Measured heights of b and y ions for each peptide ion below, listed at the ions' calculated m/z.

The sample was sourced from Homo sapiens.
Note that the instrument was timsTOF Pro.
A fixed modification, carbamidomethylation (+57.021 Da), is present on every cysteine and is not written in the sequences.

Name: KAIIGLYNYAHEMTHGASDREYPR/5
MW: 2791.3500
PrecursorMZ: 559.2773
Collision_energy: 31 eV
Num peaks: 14
272.172 49 y2
461.723 19 y7^2
483.329 48 b5
525.752 67 y9^2
564.278 26 y4
594.281 11 y10^2
596.413 29 b6
644.805 100 y11^2
710.325 24 y12^2
774.847 55 y13^2
843.376 58 y14^2
878.895 54 y15^2
1017.448 43 y17^2
1098.979 40 y18^2

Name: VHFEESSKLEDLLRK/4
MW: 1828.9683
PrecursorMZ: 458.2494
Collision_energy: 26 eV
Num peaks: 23
237.135 46 b2
303.214 74 y2
321.648 60 b5^2
384.203 12 b3
416.298 100 y3
443.771 39 y7^2
507.819 49 y8^2
513.246 45 b4
529.269 56 b9^2
529.382 26 y4
551.335 67 y9^2
594.851 60 y10^2
642.288 33 b5
644.409 22 y5
651.304 36 b11^2
659.372 26 y11^2
723.894 44 y12^2
729.320 10 b6
773.452 48 y6
797.428 74 y13^2
886.536 37 y7
1014.631 36 y8
1101.663 39 y9

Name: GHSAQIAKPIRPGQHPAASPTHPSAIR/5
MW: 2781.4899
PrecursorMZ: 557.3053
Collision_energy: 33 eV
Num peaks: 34
195.088 15 b2
272.166 23 y5^2
282.120 25 b3
288.203 20 y2
340.696 26 y6^2
353.157 24 b4
359.240 2 y3
439.746 10 y8^2
446.272 17 y4
481.215 26 b5
483.262 9 y9^2
518.780 36 y10^2
543.325 100 y5
554.299 16 y11^2
594.299 18 b6
602.825 18 y12^2
657.375 3 b13^2
665.337 11 b7
680.384 11 y6
721.405 14 b14^2
763.895 2 y15^2
781.432 10 y7
789.934 17 b15^2
793.432 5 b8
812.421 6 y16^2
878.484 16 y8
890.472 5 y17^2
890.484 10 b9
965.516 12 y9
995.540 6 y19^2
1036.553 10 y10
1052.064 7 b21^2
1107.591 2 y11
1204.643 2 y12

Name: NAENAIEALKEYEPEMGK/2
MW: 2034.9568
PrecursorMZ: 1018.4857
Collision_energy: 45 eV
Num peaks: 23
204.134 18 y2
315.130 14 b3
335.175 29 y3
429.173 31 b4
464.217 5 y4
500.210 37 b5
561.270 100 y5
613.294 21 b6
690.313 26 y6
742.337 21 b7
813.374 22 b8
853.376 34 y7
926.458 37 b9
982.419 8 y8
1054.553 29 b10
1110.514 8 y9
1183.595 21 b11
1223.598 7 y10
1294.635 7 y11
1346.659 11 b12
1423.677 8 y12
1475.701 10 b13
1607.799 4 y14

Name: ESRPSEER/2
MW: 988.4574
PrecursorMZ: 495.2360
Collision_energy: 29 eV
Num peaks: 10
304.162 55 y2
373.183 23 b3
433.204 23 y3
470.236 13 b4
520.236 38 y4
557.268 25 b5
617.289 100 y5
686.310 50 b6
815.353 33 b7
860.422 29 y7